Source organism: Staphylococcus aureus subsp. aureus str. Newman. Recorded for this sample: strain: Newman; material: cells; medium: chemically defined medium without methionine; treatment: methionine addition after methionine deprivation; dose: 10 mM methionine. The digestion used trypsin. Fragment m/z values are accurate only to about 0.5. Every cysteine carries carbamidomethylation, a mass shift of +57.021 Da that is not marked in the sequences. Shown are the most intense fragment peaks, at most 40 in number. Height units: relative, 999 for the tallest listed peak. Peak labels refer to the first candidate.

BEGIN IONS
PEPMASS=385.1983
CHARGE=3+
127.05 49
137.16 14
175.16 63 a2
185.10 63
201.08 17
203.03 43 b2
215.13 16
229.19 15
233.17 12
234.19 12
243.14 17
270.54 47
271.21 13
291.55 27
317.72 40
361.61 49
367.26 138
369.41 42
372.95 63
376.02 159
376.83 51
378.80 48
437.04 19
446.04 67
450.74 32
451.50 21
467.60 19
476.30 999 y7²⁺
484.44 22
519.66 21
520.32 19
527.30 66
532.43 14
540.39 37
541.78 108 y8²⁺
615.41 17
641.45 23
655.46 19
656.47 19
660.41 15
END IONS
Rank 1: AMYQQHPIR[Label:13C(6)15N(4)]
Estimated confidence: secure, 98%
Competing matches: none
Modifications: a heavy SILAC label on R9 | Calculated monoisotopic mass: 1152.5738 Da | Intensity explained: 48% | Backbone bonds with an ion: 2 of 8 | Protein match: Peptidase M16 family protein (NWMN_1188, A0A0H3K8A8) | Protein positions: 161-169 | Organism: Staphylococcus aureus | Neutral mass: 1152.573 Da | Stretches of unproven order: Y3-R9